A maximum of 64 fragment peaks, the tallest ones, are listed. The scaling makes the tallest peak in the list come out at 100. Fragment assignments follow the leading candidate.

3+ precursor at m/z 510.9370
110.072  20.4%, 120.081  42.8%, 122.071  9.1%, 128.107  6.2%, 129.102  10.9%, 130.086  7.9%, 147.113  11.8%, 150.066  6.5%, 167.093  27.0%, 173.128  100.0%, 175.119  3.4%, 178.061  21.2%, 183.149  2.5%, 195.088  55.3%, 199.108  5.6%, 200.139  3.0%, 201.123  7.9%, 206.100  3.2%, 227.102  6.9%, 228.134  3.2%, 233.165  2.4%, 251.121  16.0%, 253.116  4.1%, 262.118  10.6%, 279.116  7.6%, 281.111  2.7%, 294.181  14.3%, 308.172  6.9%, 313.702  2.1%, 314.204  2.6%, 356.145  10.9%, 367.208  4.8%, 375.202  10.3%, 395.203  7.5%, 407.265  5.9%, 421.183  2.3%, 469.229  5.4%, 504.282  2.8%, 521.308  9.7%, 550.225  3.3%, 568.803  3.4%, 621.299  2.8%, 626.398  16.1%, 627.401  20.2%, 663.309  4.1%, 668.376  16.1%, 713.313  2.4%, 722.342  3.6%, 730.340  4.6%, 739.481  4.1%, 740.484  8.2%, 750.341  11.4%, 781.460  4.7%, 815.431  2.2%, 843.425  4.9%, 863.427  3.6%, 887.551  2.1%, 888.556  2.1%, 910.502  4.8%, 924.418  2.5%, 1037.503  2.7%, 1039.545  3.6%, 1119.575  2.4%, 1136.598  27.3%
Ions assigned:
| m/z | ion |
|---|---|
| 147.113 | y1 |
| 294.181 | y2 |
| 407.265 | y3 |
| 521.308 | y4 |
| 668.376 | y5 |
| 781.460 | y6 |
| 910.502 | y7 |
| 1039.545 | y8 |
| 1136.598 | y9 |
| 568.803 | y9^2 |
| 201.123 | b2 |
| 395.203 | b4 |
| 621.299 | b6 |
| 750.341 | b7 |
| 863.427 | b8 |
| 129.102 | y1-H2O |
| 130.086 | y1-NH3 |
| 504.282 | y4-NH3 |
| 1119.575 | y9-NH3 |
| 173.128 | a2 |
| 367.208 | a4 |
| 722.342 | a7 |
| 167.093 | internal GH-CO |
| 195.088 | internal GH |
| 199.108 | internal PE-CO |
| 200.139 | internal NL-CO |
| 227.102 | internal PE |
| 228.134 | internal NL |
| 262.118 | internal FN |
| 308.172 | internal LGH |
| 356.145 | internal PEE |
| 375.202 | internal IFN |
| 421.183 | internal GHPE |
| 469.229 | internal PEEI |
| 730.340 | internal PEEIFN |
| 110.072 | imm. H |
| 120.081 | imm. F |
First choice: SLGHPEEIFNLFK
Confidence in the match: near certain
Modified residues: none
Calculated monoisotopic mass: 1529.7878 Da
Precursor mass error: +0.9 ppm
Intensity explained: 75%
Bond coverage: 10 of 12
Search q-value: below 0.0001
Protein: Squalene synthase (fdft1, A0A8C4F7X0)
Position in protein: 6-18
Protein's organism: Dicentrarchus labrax
Order taken from the database: S1-L2, G3-H4

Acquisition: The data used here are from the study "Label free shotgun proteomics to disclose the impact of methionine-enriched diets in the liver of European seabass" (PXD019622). The sample was obtained from Dicentrarchus labrax. Sample conditions: material: liver; time: 85 days of feeding. For digestion, trypsin was used. Mass spectrometer used: Q Exactive.